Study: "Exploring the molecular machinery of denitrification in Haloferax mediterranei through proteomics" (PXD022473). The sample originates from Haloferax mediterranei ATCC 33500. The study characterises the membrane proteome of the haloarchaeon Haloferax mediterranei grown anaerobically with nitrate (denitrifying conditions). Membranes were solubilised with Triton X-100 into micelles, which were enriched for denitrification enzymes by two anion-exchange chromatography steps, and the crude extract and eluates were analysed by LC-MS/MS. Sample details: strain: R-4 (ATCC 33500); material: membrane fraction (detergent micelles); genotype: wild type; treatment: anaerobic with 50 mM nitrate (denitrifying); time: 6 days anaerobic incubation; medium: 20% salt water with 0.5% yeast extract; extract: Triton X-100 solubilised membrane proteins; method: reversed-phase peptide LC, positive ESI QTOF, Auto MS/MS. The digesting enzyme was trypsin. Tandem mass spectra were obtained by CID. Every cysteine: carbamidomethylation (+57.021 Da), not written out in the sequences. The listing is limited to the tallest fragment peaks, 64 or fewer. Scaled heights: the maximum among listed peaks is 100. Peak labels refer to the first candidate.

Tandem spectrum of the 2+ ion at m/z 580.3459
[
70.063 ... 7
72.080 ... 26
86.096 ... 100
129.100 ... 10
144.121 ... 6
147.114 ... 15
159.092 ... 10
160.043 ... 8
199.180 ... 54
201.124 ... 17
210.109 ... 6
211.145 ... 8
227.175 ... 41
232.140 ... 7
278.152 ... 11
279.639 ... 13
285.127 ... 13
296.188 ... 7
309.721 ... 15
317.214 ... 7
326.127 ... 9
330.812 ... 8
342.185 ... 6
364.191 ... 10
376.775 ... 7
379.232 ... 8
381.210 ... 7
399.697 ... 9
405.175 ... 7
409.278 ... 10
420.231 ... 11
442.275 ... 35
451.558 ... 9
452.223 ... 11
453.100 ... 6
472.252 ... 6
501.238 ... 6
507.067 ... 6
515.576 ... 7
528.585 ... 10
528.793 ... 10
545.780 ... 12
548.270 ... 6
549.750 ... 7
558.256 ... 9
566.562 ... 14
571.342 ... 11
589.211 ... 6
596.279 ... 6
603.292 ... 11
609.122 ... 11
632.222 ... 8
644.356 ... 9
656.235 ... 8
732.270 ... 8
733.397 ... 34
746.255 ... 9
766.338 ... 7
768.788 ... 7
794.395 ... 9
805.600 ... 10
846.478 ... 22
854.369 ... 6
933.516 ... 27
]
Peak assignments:
mz,ion
232.140,y2+
442.275,y4+
733.397,y6+
846.478,y7+
933.516,y8+
227.175,b2+
409.278,b4-H2O+
199.180,a2+
571.342,prec-H2O++
201.124,internal LS
211.145,internal PL
70.063,imm P
86.096,imm L/I
Peptide call: LLSLYQPLGR
Probability correct: 99%
Other candidates: nothing close
Modifications: none
Molecular formula: C54H90N14O14
Calculated mass: 1158.6761 Da
Error: +1.0 ppm
Share of listed intensity explained: 45%
Cleavages seen: 5 of 9
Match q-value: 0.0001
Protein match: Glycosyl transferase (rfaG, I3R4X8)
Protein positions: 127-136
Neutral mass: 1158.677 Da
Order taken from the database: Y5-Q6, P7-L8, G9-R10